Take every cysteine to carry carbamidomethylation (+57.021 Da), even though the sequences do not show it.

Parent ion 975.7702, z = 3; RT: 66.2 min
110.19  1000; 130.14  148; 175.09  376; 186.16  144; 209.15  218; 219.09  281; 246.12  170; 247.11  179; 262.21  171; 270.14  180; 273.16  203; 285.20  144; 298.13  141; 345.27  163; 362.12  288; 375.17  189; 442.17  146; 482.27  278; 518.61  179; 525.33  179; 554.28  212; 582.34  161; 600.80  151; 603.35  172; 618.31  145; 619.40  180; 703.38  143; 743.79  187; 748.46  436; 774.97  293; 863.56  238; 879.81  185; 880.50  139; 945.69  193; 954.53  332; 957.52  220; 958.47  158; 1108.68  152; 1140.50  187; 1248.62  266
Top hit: M(+15.99)VDFHGWM(+15.99)MPLHYGSQLDEHHAVR
Confidence: possible
Runners-up: M(+15.99)VDFHGWM(+15.99)MPLHYGSQIDEHHAVR (unlikely); M(+15.99)VDFHGWMM(+15.99)PLHYGSQIDEHHAVR (unlikely)
Ions assigned for the first candidate:
- H immonium, 110.19
- y6+, 748.46
- y1+, 175.09
- y13++, 774.97
- b3+, 362.12
- a2+, 219.09
- y4+, 482.27
- y11+, 1248.62
- y7+, 863.56
- y16++, 945.69
- y19++, 1140.50
- y15++, 879.81
- y5+, 619.40
- b8++, 518.61
- b2+, 247.11
- y3+, 345.27
- a5+, 618.31
- b6+, 703.38

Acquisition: Sample details: organism: Salmonella enterica serovar Typhimurium; material: cells; medium: M9CA medium with glucose. Peptides were generated by digestion with trypsin. Spectrometer: Orbitrap Fusion Lumos. The fragment scans are low resolution (about ±0.5 m/z).